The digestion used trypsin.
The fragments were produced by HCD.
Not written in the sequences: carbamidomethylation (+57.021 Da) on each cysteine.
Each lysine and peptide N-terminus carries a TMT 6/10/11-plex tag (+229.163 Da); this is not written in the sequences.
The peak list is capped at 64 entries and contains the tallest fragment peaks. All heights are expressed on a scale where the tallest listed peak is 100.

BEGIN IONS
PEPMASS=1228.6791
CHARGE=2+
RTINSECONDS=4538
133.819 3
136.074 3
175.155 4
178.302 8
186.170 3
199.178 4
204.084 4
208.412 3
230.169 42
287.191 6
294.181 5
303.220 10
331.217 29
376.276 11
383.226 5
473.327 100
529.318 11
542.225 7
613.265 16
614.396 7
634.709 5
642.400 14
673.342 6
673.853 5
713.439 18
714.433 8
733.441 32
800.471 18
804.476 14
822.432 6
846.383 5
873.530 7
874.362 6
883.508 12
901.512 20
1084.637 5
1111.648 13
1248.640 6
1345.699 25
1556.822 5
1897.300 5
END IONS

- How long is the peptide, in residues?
  Its length is 19 residues.

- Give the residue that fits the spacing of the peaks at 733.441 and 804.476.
  The spacing of 71.035 matches alanine (A), whose residue mass is 71.037.

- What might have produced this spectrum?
    TPTLASTPIPPMSEAPYPK (0.99)

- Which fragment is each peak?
  y1 +K at 376.276, y2 +P at 473.327, y4 +PY at 733.441, y5 +A at 804.476, y9 at 1248.640, y10 +P at 1345.699, y10(2+) at 673.342, b1 +T at 331.217, b3 +PT at 529.318, b4 +L at 642.400, b5 +A at 713.439, b6 +S at 800.471, b7 +T at 901.512, b9 +PI at 1111.648, b7-H2O at 883.508, a1 at 303.220, int. PTLA at 383.226, int. PPMSE at 542.225, int. PPMSEA at 613.265, immonium Y at 136.074, cleaved tag at 230.169

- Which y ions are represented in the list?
  y1, y2, y4, y5, y9 and y10.